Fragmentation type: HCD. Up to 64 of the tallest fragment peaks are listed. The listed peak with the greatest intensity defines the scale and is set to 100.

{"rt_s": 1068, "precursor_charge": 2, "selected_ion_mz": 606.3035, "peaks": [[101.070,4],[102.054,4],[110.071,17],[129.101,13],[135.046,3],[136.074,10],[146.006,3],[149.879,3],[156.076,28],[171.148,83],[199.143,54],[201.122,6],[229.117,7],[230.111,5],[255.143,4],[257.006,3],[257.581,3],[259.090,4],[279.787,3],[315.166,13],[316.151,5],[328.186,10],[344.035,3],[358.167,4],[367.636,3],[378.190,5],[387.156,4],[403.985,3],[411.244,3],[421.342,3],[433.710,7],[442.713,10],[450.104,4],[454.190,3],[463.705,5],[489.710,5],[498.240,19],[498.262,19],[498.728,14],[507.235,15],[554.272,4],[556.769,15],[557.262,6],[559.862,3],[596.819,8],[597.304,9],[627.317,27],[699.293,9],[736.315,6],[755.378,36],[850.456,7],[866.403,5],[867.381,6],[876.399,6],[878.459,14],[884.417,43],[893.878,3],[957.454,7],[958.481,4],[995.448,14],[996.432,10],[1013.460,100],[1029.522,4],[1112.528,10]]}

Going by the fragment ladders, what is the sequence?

Precursor neutral mass is 1210.592 Da (m/z 606.3035, charge state 2+).

y ions read from the C-terminal end; the starting point is water plus a proton (19.018):
y1 156.076: +137.058 = H
y2 255.143: +99.067 = V
y3 411.244: +156.101 = R
y5 627.317: +216.073 = a gap that could be D + T, or E + S
y6 755.378: +128.061 = Q
y7 884.417: +129.039 = E
y8 1013.460: +129.043 = E
y9 1112.528: +99.068 = V
Difference between MH+ and the last y ion: 99.07 = V

Reading the b ions from the N-terminus, with a proton (1.007) as the start:
b2 199.143: +198.136 = a gap consistent with V + V
b3 328.186: +129.043 = E
b 957.454: +629.268 = a gap of unknown composition
Step from the final b ion to the whole peptide (MH+ - H2O): 236.14 = a gap that could be H + V

From these steps alone: VVEEQ[216.073]RVH.

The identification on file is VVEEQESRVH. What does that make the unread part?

Gap 216.073 -> ES (216.075)
The whole peptide comes to 1210.594 Da, against 1210.592 measured.

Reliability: 99%
What each peak is: 1013.46 y8, 171.15 a2, 199.14 b2, 884.42 y7, 755.38 y6, 156.08 y1, 627.32 y5, 110.07 imm(H), 507.24 y8^2, 556.77 y9^2, 995.45 y8-18, 996.43 y8-17, 442.71 y7^2, 1112.53 y9, 328.19 b3, 229.12 int VE, 433.71 y7-18^2, 957.45 b8, 201.12 int VE-28, 866.40 y7-18, 378.19 y6^2, 259.09 int EE, 255.14 y2, 101.07 imm(Q), 102.05 imm(E), 411.24 y3